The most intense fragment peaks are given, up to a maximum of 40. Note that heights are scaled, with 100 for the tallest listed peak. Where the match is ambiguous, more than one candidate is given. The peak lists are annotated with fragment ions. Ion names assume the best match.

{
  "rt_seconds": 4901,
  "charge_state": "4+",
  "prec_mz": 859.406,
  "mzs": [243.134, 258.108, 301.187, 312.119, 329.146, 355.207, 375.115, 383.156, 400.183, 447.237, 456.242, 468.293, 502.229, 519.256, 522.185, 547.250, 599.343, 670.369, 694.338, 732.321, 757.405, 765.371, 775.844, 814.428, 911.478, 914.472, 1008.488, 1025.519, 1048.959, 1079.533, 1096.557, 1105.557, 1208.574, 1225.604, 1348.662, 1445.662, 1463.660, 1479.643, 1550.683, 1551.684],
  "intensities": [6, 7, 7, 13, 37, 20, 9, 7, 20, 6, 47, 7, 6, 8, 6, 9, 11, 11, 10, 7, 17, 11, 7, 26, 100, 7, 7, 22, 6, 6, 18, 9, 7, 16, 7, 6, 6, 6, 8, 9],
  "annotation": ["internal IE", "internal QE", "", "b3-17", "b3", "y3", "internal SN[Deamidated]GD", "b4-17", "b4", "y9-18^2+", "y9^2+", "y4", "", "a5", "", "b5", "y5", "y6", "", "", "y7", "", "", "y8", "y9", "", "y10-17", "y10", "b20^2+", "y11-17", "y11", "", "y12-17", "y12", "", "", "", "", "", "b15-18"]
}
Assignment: AQEAFSN[Deamidated]GDFDTALTHFTAAIEANPGSAMLHAK (confidence 0.65)
Precursor neutral mass: 3433.595 Da

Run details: Proteins were subjected to digestion with trypsin. Fragmentation method: HCD.